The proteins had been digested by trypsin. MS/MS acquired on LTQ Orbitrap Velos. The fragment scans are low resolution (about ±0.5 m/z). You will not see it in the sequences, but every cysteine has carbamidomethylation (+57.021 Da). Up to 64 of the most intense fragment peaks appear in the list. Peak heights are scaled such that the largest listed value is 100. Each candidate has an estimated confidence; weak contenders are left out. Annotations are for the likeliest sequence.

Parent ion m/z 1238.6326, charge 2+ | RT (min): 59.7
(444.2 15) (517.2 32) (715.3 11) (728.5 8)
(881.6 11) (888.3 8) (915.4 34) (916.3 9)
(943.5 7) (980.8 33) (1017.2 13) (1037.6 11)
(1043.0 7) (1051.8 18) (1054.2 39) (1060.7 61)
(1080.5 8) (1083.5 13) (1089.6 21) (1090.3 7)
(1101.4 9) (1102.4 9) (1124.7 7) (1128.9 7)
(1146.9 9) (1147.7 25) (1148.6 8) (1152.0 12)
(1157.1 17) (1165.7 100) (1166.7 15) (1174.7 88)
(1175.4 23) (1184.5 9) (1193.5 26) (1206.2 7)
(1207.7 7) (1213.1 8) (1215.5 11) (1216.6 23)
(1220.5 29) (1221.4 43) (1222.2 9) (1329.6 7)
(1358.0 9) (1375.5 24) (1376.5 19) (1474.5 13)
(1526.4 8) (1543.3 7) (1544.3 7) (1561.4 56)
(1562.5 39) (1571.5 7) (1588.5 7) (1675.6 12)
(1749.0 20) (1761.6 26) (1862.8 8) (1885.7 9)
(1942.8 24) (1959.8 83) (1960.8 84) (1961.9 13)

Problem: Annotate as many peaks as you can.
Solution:
mz,ion
444.2,y4
728.5,y6 +HF
888.3,y7 +C
1375.5,y11
1474.5,y12 +V
1561.4,y13 +S
1761.6,y15 +SI
881.6,y15++
1862.8,y16 +T
1959.8,y17 +P
980.8,y17++
1054.2,y18++ +F
1089.6,y19++ +A
1174.7,y21++ +GI
517.2,b5
715.3,b7 +PT
915.4,b9 +SI
1101.4,b11 +SV
1215.5,b12 +N
1329.6,b13 +N
1588.5,b15 +CV
1749.0,b16 +C
1885.7,b17 +H
943.5,b17++
1060.7,b19++ +FS
1942.8,y17-NH3
1080.5,y19-H2O++
1083.5,b11-H2O
1571.5,b15-NH3
1165.7,b21++ or y21-H2O++
916.3,b9 iso1
1376.5,y11 iso1
1562.5,y13 iso1
1960.8,y17 iso1

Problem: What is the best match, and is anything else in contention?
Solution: KGIAFPTSISVNNCVCHFSPLK
How sure: 99%

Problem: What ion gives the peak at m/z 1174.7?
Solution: m/z 1174.7 is y21++: the last 21 residues (GIAFPTSISVNNCVCHFSPLK), charge 2+.

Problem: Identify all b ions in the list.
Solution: b5, b7, b9, b11, b12, b13, b15, b16, b17 and b19.